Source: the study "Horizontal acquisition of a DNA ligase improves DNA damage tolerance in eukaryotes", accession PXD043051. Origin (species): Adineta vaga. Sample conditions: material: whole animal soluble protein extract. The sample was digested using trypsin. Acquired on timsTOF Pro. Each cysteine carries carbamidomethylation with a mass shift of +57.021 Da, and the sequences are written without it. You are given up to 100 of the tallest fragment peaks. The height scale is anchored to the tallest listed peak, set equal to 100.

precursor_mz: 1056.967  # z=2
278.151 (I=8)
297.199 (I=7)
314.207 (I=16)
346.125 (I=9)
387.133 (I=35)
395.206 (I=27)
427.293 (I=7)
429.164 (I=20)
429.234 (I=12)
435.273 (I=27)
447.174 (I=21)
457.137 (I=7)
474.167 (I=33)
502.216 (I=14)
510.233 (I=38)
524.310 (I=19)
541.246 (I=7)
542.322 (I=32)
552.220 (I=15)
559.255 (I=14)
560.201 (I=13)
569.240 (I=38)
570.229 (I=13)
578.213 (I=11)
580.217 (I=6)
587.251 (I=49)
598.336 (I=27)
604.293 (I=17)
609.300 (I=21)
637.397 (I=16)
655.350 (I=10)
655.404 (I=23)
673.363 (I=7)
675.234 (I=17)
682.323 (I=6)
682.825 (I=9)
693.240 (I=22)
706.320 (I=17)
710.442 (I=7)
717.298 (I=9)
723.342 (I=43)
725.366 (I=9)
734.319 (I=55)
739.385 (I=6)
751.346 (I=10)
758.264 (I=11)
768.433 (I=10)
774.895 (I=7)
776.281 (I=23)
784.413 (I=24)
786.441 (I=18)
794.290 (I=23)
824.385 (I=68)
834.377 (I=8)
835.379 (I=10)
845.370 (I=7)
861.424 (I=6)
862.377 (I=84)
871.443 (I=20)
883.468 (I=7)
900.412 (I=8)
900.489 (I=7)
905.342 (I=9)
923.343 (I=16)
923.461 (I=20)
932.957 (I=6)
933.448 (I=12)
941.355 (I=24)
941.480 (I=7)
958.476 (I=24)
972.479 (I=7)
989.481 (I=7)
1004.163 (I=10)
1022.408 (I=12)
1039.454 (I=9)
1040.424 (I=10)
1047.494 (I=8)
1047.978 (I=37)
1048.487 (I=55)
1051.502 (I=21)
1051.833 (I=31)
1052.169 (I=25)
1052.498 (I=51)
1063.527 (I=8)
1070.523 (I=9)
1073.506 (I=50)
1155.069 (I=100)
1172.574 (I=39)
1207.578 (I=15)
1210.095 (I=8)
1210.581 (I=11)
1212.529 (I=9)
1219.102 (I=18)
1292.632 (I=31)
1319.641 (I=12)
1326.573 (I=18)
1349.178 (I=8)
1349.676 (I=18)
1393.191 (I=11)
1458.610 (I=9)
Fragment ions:
435.273	y3 +FLR
598.336	y4 +Y
784.413	y5 +W
871.443	y6 +S
958.476	y7 +S
1073.506	y8 +D
1172.574	y9 +V
1319.641	y10 +F
346.125	b3 +ETD
447.174	b4 +T
578.213	b5 +M
693.240	b6 +D
794.290	b7 +T
941.355	b8 +F
1040.424	b9 +V
429.164	b4-H2O
560.201	b5-H2O
675.234	b6-H2O
776.281	b7-H2O
923.343	b8-H2O
1022.408	b9-H2O
Ranking:
1. ETDTMDTFVDSSWYFLR - 99%
Calculated mass: 2111.9146 Da; Share of listed intensity explained: 23%; Order not shown by the fragments: E1-D3, F15-R17
Probable second peptide in the scan: CPESLFQPSFLGMEVAGIHETTFNSIMK, 3+, precursor 1057.51. Ions: y2 278.151, b3 387.133, b4 474.167, b5 587.251, b6 734.319, y6 739.385, b7 862.377, y8 941.480, y9 1070.523, y10 1207.578